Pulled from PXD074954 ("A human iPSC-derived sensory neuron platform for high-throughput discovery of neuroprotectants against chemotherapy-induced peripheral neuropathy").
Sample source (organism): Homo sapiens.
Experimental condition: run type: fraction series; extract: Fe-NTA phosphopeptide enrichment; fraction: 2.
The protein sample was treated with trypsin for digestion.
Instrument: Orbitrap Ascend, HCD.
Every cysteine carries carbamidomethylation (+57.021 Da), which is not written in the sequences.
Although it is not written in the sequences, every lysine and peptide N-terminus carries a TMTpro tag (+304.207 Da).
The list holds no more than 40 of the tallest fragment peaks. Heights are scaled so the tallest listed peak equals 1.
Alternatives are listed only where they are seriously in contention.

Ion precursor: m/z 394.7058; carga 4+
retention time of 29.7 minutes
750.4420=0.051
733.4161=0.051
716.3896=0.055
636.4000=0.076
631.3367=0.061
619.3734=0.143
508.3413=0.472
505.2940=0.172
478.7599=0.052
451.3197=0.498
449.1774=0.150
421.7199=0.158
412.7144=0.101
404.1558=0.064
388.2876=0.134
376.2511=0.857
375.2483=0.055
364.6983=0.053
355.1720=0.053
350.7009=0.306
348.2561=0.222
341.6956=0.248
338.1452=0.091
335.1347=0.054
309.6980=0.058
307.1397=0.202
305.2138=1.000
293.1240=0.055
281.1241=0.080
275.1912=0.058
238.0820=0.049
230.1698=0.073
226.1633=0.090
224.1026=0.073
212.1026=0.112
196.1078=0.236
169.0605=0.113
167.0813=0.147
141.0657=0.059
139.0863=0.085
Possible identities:
  AEGS[+79.9663]PNQGK - 99%
Mods: phosphorylation on S4
Molecular formula: C51[13C]14H109N14[15N]4O24P
Calculated mass: 1574.7951 Da
Bonds covered: 6 of 8
From protein: Ribosome-binding protein 1 (RRBP1, Q9P2E9)
Location: 580-588
Organism: Homo sapiens
Observed mass: 1574.794 Da
Fragment matches: 212.1026 (internal-PN), 226.1633 (y1++), 305.2138 (tag ion), 348.2561 (a1), 376.2511 (b1), 451.3197 (y1), 505.2940 (b2), 508.3413 (y2), 619.3734 (y3-NH3), 631.3367 (b4-H3PO4), 636.4000 (y3), 733.4161 (y4-NH3), 750.4420 (y4)